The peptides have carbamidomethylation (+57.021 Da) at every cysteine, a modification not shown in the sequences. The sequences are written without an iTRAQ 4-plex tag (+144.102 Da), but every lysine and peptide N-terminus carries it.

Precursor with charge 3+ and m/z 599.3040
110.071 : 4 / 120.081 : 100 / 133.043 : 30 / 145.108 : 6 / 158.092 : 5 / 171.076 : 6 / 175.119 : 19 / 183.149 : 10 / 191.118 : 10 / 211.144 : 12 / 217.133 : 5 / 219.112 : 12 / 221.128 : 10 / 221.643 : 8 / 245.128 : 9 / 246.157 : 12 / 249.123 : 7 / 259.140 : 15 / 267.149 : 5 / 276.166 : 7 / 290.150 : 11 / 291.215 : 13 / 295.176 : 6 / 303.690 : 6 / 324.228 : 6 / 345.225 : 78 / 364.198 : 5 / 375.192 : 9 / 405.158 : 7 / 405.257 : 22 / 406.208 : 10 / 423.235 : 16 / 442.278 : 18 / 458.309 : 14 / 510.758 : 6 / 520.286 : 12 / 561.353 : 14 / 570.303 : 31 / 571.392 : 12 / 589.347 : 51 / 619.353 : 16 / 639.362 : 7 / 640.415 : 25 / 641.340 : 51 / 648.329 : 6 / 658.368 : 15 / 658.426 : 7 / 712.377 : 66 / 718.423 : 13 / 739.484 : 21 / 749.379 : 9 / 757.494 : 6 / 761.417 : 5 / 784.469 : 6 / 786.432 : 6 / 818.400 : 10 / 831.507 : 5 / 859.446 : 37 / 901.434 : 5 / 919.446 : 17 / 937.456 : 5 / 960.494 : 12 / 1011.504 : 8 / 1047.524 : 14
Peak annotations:
| m/z | ion |
|---|---|
| 175.12 | y1 |
| 276.17 | y2 |
| 423.24 | y3 |
| 570.30 | y4 |
| 641.34 | y5 |
| 712.38 | y6 |
| 859.45 | y7 |
| 960.49 | y8 |
| 1047.52 | y9 |
| 246.16 | b1 |
| 345.23 | b2 |
| 442.28 | b3 |
| 589.35 | b4 |
| 749.38 | b5 |
| 937.46 | b7 |
| 158.09 | y1-NH3 |
| 259.14 | y2-NH3 |
| 406.21 | y3-NH3 |
| 818.40 | b6-H2O |
| 919.45 | b7-H2O |
| 561.35 | a4 |
| 191.12 | int. FA-CO |
| 217.13 | int. PF-CO |
| 219.11 | int. FA |
| 221.13 | int. TF-CO |
| 245.13 | int. PF |
| 249.12 | int. TF |
| 290.15 | int. FAA |
| 405.16 | int. PFC |
| 120.08 | F immonium |
| 133.04 | C(cam) immonium |
| 145.11 | whole tag |
Sequence: TVPFCSTFAAFFTR [0.99]
PTMs: only the fixed ones
Formula: C82[13C]3H122N19[15N]O21S
Calculated monoisotopic mass: 1794.8885 Da
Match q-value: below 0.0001
Protein: Transketolase (Tkt, P40142)
Neutral mass: 1794.890 Da

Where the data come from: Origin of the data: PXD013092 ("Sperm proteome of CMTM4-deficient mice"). Species sampled: Mus musculus. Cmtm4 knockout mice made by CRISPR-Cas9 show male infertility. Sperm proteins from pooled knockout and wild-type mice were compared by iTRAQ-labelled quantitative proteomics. Recorded for this sample: material: sperm; itraq mix: Cmtm4 knockout and wild type. The protease here was trypsin. The mass spectrometer used for acquisition was Q Exactive.